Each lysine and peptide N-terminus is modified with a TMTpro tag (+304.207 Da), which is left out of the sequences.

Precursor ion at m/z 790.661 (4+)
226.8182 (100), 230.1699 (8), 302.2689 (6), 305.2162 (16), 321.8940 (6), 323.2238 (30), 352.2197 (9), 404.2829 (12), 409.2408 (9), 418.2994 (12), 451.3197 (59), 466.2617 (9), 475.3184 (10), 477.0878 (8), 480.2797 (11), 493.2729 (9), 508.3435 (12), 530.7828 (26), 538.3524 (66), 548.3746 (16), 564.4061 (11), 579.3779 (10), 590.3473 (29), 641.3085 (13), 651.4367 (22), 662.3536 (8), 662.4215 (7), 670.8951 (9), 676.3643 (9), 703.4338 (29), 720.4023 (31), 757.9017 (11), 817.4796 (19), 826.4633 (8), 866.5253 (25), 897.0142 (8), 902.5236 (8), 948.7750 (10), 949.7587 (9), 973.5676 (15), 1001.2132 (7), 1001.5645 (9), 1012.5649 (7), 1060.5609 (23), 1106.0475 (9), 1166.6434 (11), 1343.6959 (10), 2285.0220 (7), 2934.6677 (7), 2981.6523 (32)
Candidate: VADLNNEISMASEEQSTGISQISK, 90%
Mods: only the fixed ones
Monoisotopic mass: 3158.6262 Da
Backbone bonds with an ion: 10 of 23
Source protein: Methyl-accepting chemotaxis protein (mcp, Q6MNZ1)
Residues: 536-559
Species: Bdellovibrio bacteriovorus
Neutral mass: 3158.615 Da
Residues whose order the peaks leave open: N6-E7, I8-I19, S20-Q21
Marked peaks: intact tag at 305.2162; b1 at 404.2829; y1 at 451.3197; b2 at 475.3184; y2 at 538.3524; b3 at 590.3473; y3 at 651.4367; b4 at 703.4338; b5 at 817.4796; y5 at 866.5253; b7 at 1060.5609

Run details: Organism of origin: Bdellovibrio bacteriovorus HD100. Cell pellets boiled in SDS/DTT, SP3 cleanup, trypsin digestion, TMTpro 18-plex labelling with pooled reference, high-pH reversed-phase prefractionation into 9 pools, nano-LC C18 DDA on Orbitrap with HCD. Sample details: strain: HD100 and K-12 MG1655; material: cell pellet; genotype: wild type; medium: Ca/HEPES buffer. Enzyme used for proteolysis: trypsin. Mass spectrometer: Orbitrap Fusion Lumos.